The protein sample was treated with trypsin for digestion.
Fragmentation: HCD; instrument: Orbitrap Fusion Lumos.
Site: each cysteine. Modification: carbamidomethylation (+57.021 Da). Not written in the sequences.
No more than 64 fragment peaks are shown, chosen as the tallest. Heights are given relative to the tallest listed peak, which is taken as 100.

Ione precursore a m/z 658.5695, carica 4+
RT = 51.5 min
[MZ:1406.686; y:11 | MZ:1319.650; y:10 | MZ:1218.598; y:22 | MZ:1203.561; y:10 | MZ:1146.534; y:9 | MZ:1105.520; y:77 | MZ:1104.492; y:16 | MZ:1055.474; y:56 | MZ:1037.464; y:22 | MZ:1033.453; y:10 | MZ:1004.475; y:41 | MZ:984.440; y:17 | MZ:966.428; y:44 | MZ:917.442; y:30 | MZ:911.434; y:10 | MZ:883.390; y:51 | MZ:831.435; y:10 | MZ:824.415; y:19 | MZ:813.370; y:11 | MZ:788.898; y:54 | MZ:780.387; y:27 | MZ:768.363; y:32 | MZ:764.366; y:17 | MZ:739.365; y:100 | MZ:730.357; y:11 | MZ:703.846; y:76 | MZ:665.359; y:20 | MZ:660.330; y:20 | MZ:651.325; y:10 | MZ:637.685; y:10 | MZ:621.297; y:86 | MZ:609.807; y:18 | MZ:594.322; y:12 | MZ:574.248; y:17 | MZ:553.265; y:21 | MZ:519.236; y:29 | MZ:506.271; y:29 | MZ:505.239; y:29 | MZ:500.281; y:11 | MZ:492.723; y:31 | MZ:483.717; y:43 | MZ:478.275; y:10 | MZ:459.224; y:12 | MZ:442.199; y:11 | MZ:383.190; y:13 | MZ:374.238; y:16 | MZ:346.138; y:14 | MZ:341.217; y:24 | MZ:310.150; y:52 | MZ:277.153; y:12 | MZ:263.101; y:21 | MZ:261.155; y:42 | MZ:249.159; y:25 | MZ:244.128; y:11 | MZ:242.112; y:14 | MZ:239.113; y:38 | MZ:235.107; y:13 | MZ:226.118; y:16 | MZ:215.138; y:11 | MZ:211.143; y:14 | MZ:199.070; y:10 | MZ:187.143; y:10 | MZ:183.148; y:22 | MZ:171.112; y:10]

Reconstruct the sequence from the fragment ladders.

The neutral mass calculated from the precursor m/z 658.5695 and charge 4+ is 2630.249 Da.

The y ladder begins at 19.018 (water plus a proton) and is read from the C-terminus:
y2 261.155: +242.137 = possibly E + L/I, or K + N
y3 374.238: +113.083 = L/I
y5 594.322: +220.084 = possibly G + Y
y6 665.359: +71.037 = A
y7 780.387: +115.028 = D
y8 917.442: +137.055 = H
y9 1004.475: +87.033 = S
y10 1105.520: +101.045 = T
y11 1218.598: +113.078 = L/I
y12 1319.650: +101.052 = T
y13 1406.686: +87.036 = S
MH+ exceeds the last y ion by 1224.57, corresponding to unidentified residues

For the b series, read from the N-terminus and start from a proton (1.007):
b2 239.113: +238.106 = possibly H + T
b3 310.150: +71.037 = A
b5 506.271: +196.121 = possibly P + V
b6 621.297: +115.026 = D
b7 768.363: +147.066 = F
b8 883.390: +115.027 = D
b9 984.440: +101.050 = T
b10 1055.474: +71.034 = A

b 1055.474 plus y 1406.686 differs from the neutral mass plus two protons by 170.10 = possibly A + V, or G + L/I

What the steps support is [gap 238.106]A[gap 196.121]DFDTA[gap 170.10]STLTSHDA[gap 220.084]L[gap 242.137]; they leave the rest open. L = Leu or Ile.

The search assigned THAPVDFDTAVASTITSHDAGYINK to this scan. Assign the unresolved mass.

TH weighs 238.107, for the gap of 238.106.
PV weighs 196.121, for the gap of 196.121.
VA weighs 170.106, for the gap of 170.10.
GY weighs 220.085, for the gap of 220.084.
NK weighs 242.138, for the gap of 242.137.
Whole peptide: calculated 2630.261 Da, measured 2630.249.

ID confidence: very high, 99%
Explained peaks:
171.112	internal-AV
187.143	internal-TI-CO
215.138	internal-TI
235.107	internal-DF-CO
239.113	b2
244.128	y2-NH3
249.159	internal-YI-CO
261.155	y2
263.101	internal-DF
277.153	internal-YI
310.150	b3
374.238	y3
383.190	internal-APVD
442.199	b8(2+)
459.224	y8(2+)
478.275	a5
483.717	b9-H2O(2+)
492.723	b9(2+)
506.271	b5
519.236	b10-H2O(2+)
553.265	y10(2+)
574.248	internal-PVDFD
594.322	y5
609.807	y11(2+)
621.297	b6
651.325	y12-H2O(2+)
660.330	y12(2+)
665.359	y6
703.846	y13(2+)
730.357	y14-H2O(2+)
739.365	y14(2+)
768.363	b7
780.387	y7
788.898	y15(2+)
824.415	y16(2+)
883.390	b8
917.442	y8
966.428	b9-H2O
984.440	b9
1004.475	y9
1037.464	b10-H2O
1055.474	b10
1105.520	y10
1218.598	y11
1319.650	y12
1406.686	y13